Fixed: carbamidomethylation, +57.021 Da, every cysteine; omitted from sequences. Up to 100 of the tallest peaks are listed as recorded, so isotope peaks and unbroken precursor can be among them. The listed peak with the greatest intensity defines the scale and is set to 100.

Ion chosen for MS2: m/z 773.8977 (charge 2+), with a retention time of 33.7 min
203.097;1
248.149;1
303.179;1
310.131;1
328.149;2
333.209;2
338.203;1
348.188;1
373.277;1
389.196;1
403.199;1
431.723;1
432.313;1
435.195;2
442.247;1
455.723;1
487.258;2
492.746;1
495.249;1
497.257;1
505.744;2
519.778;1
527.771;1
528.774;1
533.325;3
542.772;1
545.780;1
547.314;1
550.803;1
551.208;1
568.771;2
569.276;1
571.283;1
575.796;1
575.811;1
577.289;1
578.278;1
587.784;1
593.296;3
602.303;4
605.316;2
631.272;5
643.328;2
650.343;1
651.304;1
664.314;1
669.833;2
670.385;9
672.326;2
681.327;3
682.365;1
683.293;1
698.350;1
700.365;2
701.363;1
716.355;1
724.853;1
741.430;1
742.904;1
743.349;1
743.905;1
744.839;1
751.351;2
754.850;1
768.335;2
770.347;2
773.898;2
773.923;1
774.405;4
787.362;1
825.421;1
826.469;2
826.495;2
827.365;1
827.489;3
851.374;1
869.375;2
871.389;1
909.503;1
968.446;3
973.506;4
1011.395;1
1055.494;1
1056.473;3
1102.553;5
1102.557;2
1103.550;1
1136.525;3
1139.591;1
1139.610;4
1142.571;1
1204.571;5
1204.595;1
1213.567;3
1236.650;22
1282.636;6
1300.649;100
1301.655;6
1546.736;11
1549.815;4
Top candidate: FVPTEM(ox)GVHTVSVK
Reliability: firm
Could also be: -
Modified residues: oxidation on M6
Formula: C69H111N17O21S
Monoisotopic mass: 1545.7861 Da
Bonds covered: 10 of 13
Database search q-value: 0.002
Observed mass: 1545.781 Da
Order taken from the database: G7-V8, T10-V11, V13-K14
Peak labels: 328.149 internal-PTE, 333.209 y3, 487.258 y9^2, 533.325 y5, 542.772 y10-H2O^2, 593.296 y11-H2O^2, 602.303 y11^2, 631.272 internal-PTEM(ox)GV, 651.304 b12^2, 670.385 y6, 700.365 y13^2, 773.898 p^2, 774.405 p^2 M+1, 826.469 y8, 973.506 y9, 1102.557 y10, 1139.591 y11-CH4SO, 1236.650 y12-CH4SO, 1282.636 y12-H2O, 1300.649 y12, 1301.655 y12 M+1

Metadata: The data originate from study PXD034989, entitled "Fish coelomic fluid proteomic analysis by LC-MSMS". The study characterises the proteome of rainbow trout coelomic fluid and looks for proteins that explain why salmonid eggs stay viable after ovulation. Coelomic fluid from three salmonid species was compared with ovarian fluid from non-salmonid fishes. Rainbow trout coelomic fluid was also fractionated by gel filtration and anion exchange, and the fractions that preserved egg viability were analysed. Protein digestion was performed with trypsin. Spectra were acquired on timsTOF Pro.